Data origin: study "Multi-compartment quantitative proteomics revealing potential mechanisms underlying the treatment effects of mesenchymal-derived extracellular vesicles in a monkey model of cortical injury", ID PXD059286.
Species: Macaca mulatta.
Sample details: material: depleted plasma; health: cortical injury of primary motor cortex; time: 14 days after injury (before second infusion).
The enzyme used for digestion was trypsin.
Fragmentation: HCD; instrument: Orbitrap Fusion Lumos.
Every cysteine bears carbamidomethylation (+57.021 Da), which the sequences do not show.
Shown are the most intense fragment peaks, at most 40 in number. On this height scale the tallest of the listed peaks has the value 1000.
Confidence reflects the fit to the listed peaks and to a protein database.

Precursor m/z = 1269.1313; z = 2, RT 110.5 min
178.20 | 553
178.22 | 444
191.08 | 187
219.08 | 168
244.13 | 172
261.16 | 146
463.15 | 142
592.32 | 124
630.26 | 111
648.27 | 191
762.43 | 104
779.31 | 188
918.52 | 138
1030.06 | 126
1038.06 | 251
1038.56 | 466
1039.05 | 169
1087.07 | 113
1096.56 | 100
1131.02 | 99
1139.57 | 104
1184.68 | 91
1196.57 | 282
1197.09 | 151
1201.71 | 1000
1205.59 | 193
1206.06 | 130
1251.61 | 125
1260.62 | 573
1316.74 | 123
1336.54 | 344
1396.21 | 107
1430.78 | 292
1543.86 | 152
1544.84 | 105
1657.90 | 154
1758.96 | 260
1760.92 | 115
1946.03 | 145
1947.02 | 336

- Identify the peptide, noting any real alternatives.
  SMEDKGMTNINDGLLRGISMLNK
Confidence in the match: very strong

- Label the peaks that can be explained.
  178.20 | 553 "?"
178.22 | 444 "?"
191.08 | 187 "a(2)"
219.08 | 168 "b(2)"
244.13 | 172 "y(2)-NH3"
261.16 | 146 "y(2)"
463.15 | 142 "b(4)"
592.32 | 124 "y(5)"
630.26 | 111 "b(6)-H2O"
648.27 | 191 "b(6)"
762.43 | 104 "y(7)"
779.31 | 188 "b(7)"
918.52 | 138 "y(8)"
1030.06 | 126 "?"
1038.06 | 251 "y(19) 2+"
1038.56 | 466 "y(19) 2+ isotope"
1039.05 | 169 "?"
1087.07 | 113 "y(20)-NH3 2+"
1096.56 | 100 "?"
1131.02 | 99 "?"
1139.57 | 104 "?"
1184.68 | 91 "y(11)-NH3"
1196.57 | 282 "?"
1197.09 | 151 "?"
1201.71 | 1000 "y(11)"
1205.59 | 193 "?"
1206.06 | 130 "?"
1251.61 | 125 "?"
1260.62 | 573 "parent-NH3 2+"
1316.74 | 123 "y(12)"
1336.54 | 344 "b(12)"
1396.21 | 107 "?"
1430.78 | 292 "y(13)"
1543.86 | 152 "y(14)"
1544.84 | 105 "?"
1657.90 | 154 "y(15)"
1758.96 | 260 "y(16)"
1760.92 | 115 "?"
1946.03 | 145 "?"
1947.02 | 336 "y(18)"